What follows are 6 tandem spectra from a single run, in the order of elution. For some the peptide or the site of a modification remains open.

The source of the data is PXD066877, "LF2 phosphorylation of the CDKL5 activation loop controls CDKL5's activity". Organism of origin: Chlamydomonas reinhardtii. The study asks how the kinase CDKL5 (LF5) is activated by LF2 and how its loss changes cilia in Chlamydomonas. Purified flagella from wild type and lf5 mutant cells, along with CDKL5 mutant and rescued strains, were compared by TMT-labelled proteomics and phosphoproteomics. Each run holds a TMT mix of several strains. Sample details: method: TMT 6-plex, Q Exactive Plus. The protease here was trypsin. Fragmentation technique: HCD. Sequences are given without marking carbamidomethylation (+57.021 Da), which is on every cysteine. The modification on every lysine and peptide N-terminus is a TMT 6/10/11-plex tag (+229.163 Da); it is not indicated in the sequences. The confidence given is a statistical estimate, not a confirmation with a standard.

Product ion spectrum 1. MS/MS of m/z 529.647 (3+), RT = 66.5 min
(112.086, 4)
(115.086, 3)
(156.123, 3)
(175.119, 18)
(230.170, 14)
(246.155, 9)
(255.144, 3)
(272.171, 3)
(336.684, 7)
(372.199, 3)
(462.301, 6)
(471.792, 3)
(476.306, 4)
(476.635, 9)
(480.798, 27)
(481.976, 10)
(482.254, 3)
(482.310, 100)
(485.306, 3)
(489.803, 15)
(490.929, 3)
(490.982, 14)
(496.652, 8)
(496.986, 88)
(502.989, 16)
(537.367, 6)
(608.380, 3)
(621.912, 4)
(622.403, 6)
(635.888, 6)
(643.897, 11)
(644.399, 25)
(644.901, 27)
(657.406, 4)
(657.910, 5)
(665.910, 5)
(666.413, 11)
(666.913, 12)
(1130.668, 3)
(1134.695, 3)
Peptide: KKETS(ph)AR, speculative / KKET(ph)SAR, speculative
Fragment matches for the leading candidate:
(112.086, 4) (immonium R-NH3)
(115.086, 3) (none)
(156.123, 3) (none)
(175.119, 18) (y1)
(230.170, 14) (whole tag)
(246.155, 9) (y2)
(255.144, 3) (none)
(272.171, 3) (none)
(336.684, 7) (none)
(372.199, 3) (none)
(462.301, 6) (none)
(471.792, 3) (none)
(476.306, 4) (none)
(476.635, 9) (none)
(480.798, 27) (none)
(481.976, 10) (none)
(482.254, 3) (none)
(482.310, 100) (none)
(485.306, 3) (none)
(489.803, 15) (none)
(490.929, 3) (none)
(490.982, 14) (none)
(496.652, 8) (none)
(496.986, 88) (parent-H3PO4 3+)
(502.989, 16) (none)
(537.367, 6) (b3 2+)
(608.380, 3) (none)
(621.912, 4) (none)
(622.403, 6) (b5-H3PO4 2+)
(635.888, 6) (none)
(643.897, 11) (none)
(644.399, 25) (none)
(644.901, 27) (none)
(657.406, 4) (none)
(657.910, 5) (b6-H3PO4 2+)
(665.910, 5) (none)
(666.413, 11) (none)
(666.913, 12) (none)
(1130.668, 3) (none)
(1134.695, 3) (none)

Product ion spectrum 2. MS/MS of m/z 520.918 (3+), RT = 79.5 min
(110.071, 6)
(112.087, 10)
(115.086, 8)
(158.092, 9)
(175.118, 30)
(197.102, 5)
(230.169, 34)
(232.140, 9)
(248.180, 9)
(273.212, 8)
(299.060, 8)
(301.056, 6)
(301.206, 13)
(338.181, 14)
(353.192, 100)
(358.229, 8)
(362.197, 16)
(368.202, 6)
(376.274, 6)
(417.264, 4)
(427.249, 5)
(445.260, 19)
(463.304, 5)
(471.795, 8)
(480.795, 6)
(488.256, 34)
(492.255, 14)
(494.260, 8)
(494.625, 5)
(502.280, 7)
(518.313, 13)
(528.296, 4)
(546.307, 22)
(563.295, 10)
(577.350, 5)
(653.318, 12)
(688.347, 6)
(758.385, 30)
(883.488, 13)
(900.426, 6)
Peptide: AGSTPDGRAT(ph)YR, firm
Molecular formula: C59[13C]4H103N19[15N]O24P
Monoisotopic mass: 1559.7296 Da
Intensity explained: 71%
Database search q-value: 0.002
From protein: Uncharacterized protein (CHLRE_11g467582v5, A0A2K3D7C7)
Fragment matches:
(110.071, 6) (none)
(112.087, 10) (immonium R-NH3)
(115.086, 8) (none)
(158.092, 9) (y1-NH3)
(175.118, 30) (y1)
(197.102, 5) (none)
(230.169, 34) (whole tag)
(232.140, 9) (none)
(248.180, 9) (none)
(273.212, 8) (a1)
(299.060, 8) (none)
(301.056, 6) (none)
(301.206, 13) (b1)
(338.181, 14) (y2)
(353.192, 100) (y6-H3PO4 2+)
(358.229, 8) (b2)
(362.197, 16) (none)
(368.202, 6) (none)
(376.274, 6) (none)
(417.264, 4) (a3)
(427.249, 5) (b3-H2O)
(445.260, 19) (b3)
(463.304, 5) (none)
(471.795, 8) (none)
(480.795, 6) (none)
(488.256, 34) (parent-H3PO4 3+)
(492.255, 14) (y4-H3PO4)
(494.260, 8) (none)
(494.625, 5) (none)
(502.280, 7) (none)
(518.313, 13) (a4)
(528.296, 4) (b4-H2O)
(546.307, 22) (b4)
(563.295, 10) (b10-H3PO4 2+)
(577.350, 5) (none)
(653.318, 12) (none)
(688.347, 6) (none)
(758.385, 30) (b6)
(883.488, 13) (none)
(900.426, 6) (none)

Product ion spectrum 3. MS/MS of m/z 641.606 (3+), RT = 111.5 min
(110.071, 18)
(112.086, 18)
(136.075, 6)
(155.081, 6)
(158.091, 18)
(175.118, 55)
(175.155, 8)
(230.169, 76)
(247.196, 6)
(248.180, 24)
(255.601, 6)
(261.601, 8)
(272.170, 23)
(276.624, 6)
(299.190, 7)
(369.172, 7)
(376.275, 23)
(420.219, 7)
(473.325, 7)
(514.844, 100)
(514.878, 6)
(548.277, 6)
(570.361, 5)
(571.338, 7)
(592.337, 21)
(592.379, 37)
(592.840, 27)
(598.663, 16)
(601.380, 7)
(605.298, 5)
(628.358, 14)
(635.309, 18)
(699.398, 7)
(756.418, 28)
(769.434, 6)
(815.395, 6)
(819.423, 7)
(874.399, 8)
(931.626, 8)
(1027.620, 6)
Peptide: no peptide assigned

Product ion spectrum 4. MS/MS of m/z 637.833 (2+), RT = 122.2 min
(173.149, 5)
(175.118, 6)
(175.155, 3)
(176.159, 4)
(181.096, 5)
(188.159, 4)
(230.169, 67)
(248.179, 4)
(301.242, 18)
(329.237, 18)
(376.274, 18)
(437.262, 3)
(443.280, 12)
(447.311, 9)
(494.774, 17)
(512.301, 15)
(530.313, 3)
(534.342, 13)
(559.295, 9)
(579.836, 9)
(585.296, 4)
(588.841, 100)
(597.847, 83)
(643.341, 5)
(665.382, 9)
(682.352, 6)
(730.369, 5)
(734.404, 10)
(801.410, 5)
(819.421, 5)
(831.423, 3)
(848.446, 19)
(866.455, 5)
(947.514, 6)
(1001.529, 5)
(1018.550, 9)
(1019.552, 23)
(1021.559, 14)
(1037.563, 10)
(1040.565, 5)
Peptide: VNS(ph)MSAK, good
Molecular formula: C45[13C]8H94N11[15N]2O18PS
Monoisotopic mass: 1273.6507 Da
Intensity explained: 56%
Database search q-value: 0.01
From protein: Carbonic anhydrase (Cah6, Q6S7R9)
Fragment matches:
(173.149, 5) (none)
(175.118, 6) (none)
(175.155, 3) (none)
(176.159, 4) (none)
(181.096, 5) (none)
(188.159, 4) (none)
(230.169, 67) (whole tag)
(248.179, 4) (none)
(301.242, 18) (a1)
(329.237, 18) (b1)
(376.274, 18) (y1)
(437.262, 3) (none)
(443.280, 12) (b2)
(447.311, 9) (y2)
(494.774, 17) (none)
(512.301, 15) (b3-H3PO4)
(530.313, 3) (none)
(534.342, 13) (y3)
(559.295, 9) (none)
(579.836, 9) (none)
(585.296, 4) (none)
(588.841, 100) (parent-H3PO4 2+)
(597.847, 83) (none)
(643.341, 5) (b4-H3PO4)
(665.382, 9) (y4)
(682.352, 6) (none)
(730.369, 5) (b5-H3PO4)
(734.404, 10) (y5-H3PO4)
(801.410, 5) (b6-H3PO4)
(819.421, 5) (none)
(831.423, 3) (none)
(848.446, 19) (y6-H3PO4)
(866.455, 5) (none)
(947.514, 6) (none)
(1001.529, 5) (none)
(1018.550, 9) (none)
(1019.552, 23) (none)
(1021.559, 14) (none)
(1037.563, 10) (none)
(1040.565, 5) (none)

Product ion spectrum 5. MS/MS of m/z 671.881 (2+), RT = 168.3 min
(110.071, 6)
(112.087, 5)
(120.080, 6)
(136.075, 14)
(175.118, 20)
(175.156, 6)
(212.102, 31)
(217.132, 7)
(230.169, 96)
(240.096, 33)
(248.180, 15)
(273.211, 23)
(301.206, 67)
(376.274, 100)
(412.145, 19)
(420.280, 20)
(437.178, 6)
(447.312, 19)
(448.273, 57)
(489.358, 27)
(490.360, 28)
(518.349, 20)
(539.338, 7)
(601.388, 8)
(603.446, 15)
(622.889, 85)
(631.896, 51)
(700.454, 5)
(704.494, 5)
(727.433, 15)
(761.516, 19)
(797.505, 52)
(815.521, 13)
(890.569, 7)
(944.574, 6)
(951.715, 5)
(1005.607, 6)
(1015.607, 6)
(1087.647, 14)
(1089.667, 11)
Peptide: AFPVT(ph)AAK, firm
Molecular formula: C54[13C]8H102N11[15N]2O17P
Monoisotopic mass: 1341.7463 Da
Intensity explained: 61%
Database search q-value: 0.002
From protein: Uncharacterized protein (CHLRE_12g485000v5, A8JHR6)
Fragment matches:
(110.071, 6) (none)
(112.087, 5) (none)
(120.080, 6) (immonium F)
(136.075, 14) (none)
(175.118, 20) (none)
(175.156, 6) (none)
(212.102, 31) (none)
(217.132, 7) (none)
(230.169, 96) (whole tag)
(240.096, 33) (none)
(248.180, 15) (none)
(273.211, 23) (a1)
(301.206, 67) (b1)
(376.274, 100) (y1)
(412.145, 19) (none)
(420.280, 20) (a2)
(437.178, 6) (none)
(447.312, 19) (y2)
(448.273, 57) (b2)
(489.358, 27) (none)
(490.360, 28) (none)
(518.349, 20) (y3)
(539.338, 7) (none)
(601.388, 8) (y4-H3PO4)
(603.446, 15) (none)
(622.889, 85) (parent-H3PO4 2+)
(631.896, 51) (none)
(700.454, 5) (y5-H3PO4)
(704.494, 5) (none)
(727.433, 15) (b5-H3PO4)
(761.516, 19) (none)
(797.505, 52) (y6-H3PO4)
(815.521, 13) (none)
(890.569, 7) (none)
(944.574, 6) (y7-H3PO4)
(951.715, 5) (none)
(1005.607, 6) (none)
(1015.607, 6) (none)
(1087.647, 14) (none)
(1089.667, 11) (none)

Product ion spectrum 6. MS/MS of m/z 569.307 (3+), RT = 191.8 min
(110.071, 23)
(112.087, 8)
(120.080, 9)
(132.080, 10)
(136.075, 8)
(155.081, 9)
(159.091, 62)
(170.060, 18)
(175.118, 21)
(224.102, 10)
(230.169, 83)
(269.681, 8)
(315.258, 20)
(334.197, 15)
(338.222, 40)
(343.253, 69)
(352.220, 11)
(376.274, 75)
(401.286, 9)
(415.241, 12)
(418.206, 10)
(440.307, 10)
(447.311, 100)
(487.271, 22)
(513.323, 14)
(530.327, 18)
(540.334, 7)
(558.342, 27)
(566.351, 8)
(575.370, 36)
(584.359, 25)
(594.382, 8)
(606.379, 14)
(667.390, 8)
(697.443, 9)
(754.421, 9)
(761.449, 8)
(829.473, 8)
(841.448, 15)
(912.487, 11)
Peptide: LPPS(ph)PGSWQAK, good
Molecular formula: C70[13C]8H123N16[15N]2O22P
Monoisotopic mass: 1704.9006 Da
Intensity explained: 58%
From protein: Uncharacterized protein (CHLRE_07g324350v5, A0A2K3DJ93)
Fragment matches:
(110.071, 23) (none)
(112.087, 8) (none)
(120.080, 9) (none)
(132.080, 10) (none)
(136.075, 8) (none)
(155.081, 9) (PG internal)
(159.091, 62) (immonium W)
(170.060, 18) (none)
(175.118, 21) (none)
(224.102, 10) (none)
(230.169, 83) (whole tag)
(269.681, 8) (none)
(315.258, 20) (a1)
(334.197, 15) (none)
(338.222, 40) (none)
(343.253, 69) (b1)
(352.220, 11) (none)
(376.274, 75) (y1)
(401.286, 9) (none)
(415.241, 12) (none)
(418.206, 10) (none)
(440.307, 10) (b2)
(447.311, 100) (y2)
(487.271, 22) (none)
(513.323, 14) (none)
(530.327, 18) (none)
(540.334, 7) (none)
(558.342, 27) (y3-NH3)
(566.351, 8) (none)
(575.370, 36) (y3)
(584.359, 25) (none)
(594.382, 8) (none)
(606.379, 14) (b4-H3PO4)
(667.390, 8) (none)
(697.443, 9) (none)
(754.421, 9) (none)
(761.449, 8) (y4)
(829.473, 8) (none)
(841.448, 15) (none)
(912.487, 11) (none)